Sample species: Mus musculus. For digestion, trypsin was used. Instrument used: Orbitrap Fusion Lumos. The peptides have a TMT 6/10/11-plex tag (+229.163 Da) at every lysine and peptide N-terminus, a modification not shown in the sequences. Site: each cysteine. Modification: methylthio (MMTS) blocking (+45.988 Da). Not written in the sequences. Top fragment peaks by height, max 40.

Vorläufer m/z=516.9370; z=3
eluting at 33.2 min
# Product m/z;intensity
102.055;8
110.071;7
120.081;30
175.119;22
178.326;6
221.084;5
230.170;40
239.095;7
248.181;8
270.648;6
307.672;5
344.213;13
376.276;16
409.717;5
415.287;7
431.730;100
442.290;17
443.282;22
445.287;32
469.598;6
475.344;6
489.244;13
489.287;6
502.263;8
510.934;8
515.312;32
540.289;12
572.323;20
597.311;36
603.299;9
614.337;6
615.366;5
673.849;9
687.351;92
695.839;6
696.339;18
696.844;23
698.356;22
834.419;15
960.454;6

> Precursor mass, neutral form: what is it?
Result 1547.789 Da; calc: (m/z − 1.00728) × 3.

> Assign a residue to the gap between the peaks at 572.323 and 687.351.
The separation is 115.028, consistent with aspartate (D) at residue mass 115.027.

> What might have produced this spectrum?
NVEDFTGPRER, probability 0.99

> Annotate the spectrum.
175.119 → y1 +R
614.337 → y5
307.672 → y5++
431.730 → y7++ +FT
489.244 → y8++ +D
603.299 → y10++ +VE
344.213 → b1 +N
443.282 → b2 +V
572.323 → b3 +E
687.351 → b4 +D
834.419 → b5 +F
540.289 → y4-NH3
270.648 → y4-NH3++
597.311 → y5-NH3
698.356 → y6-NH3
960.454 → y8-NH3
415.287 → a2
510.934 → prec-H2O+++
102.055 → imm(E)
120.081 → imm(F)
230.170 → tag ion

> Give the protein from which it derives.
Signal peptidase complex subunit 3 (Spcs3, Q6ZWQ7), residues 50 to 60.

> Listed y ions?
y1, y5, y7, y8 and y10.